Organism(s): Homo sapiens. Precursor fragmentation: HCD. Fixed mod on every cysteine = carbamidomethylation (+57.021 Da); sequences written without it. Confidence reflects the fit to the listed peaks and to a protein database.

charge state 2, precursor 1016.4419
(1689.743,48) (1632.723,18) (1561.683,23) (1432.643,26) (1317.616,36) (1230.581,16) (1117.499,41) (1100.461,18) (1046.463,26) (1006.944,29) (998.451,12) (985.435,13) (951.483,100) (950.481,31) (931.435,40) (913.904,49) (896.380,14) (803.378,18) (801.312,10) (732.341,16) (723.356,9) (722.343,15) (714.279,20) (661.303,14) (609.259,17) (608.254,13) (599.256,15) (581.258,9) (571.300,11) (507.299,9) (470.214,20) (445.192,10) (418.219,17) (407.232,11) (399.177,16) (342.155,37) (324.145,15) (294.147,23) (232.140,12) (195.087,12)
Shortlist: {"FGHGAEDSLADQAANEWGR with an M+1 precursor": "fairly confident, 90%"}
PTMs: none
Elemental formula: C86H123N27O31
Backbone bonds with an ion: 15 of 18
Source protein: Serum amyloid A-1 protein (SAA1, P0DJI8)
Organism: Homo sapiens
Precursor neutral mass: 2030.869 Da (M+1 peak)
Identified fragments: 195.087 (internal-GH) | 232.140 (y2) | 324.145 (b3-H2O) | 342.155 (b3) | 399.177 (b4) | 418.219 (y3) | 445.192 (internal-EDSL) | 470.214 (b5) | 599.256 (b6) | 661.303 (y5) | 714.279 (b7) | 732.341 (y6) | 801.312 (b8) | 803.378 (y7) | 896.380 (b9-H2O) | 913.904 (y17++) | 931.435 (y8) | 985.435 (b10) | 1006.944 (precursor-H2O++) | 1046.463 (y9) | 1100.461 (b11) | 1117.499 (y10) | 1230.581 (y11) | 1317.616 (y12) | 1432.643 (y13) | 1561.683 (y14) | 1632.723 (y15) | 1689.743 (y16)